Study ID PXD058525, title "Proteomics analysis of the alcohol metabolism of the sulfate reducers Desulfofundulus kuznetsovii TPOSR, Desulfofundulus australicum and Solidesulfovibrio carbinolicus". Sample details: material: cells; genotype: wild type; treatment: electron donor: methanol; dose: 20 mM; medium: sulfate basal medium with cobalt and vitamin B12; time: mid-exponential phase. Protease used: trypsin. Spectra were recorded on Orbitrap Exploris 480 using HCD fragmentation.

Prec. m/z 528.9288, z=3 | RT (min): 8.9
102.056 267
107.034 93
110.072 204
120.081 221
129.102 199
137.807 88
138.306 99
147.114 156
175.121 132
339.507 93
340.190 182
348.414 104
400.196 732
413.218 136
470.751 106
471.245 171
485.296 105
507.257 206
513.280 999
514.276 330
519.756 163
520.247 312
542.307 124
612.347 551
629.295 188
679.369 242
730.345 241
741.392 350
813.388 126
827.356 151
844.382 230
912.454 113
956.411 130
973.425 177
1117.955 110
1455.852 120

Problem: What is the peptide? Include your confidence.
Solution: RNEIVENTDTHEK (confidence 99%)

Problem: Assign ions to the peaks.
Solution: 147.11 is y1, 413.22 is y3, 629.30 is y5, 730.35 is y6, 844.38 is y7, 973.43 is y8, 400.20 is b3, 513.28 is b4, 612.35 is b5, 741.39 is b6, 129.10 is y1-18, 827.36 is y7-17, 956.41 is y8-17, 471.25 is internal EIVE, 102.06 is imm. E, 110.07 is imm. H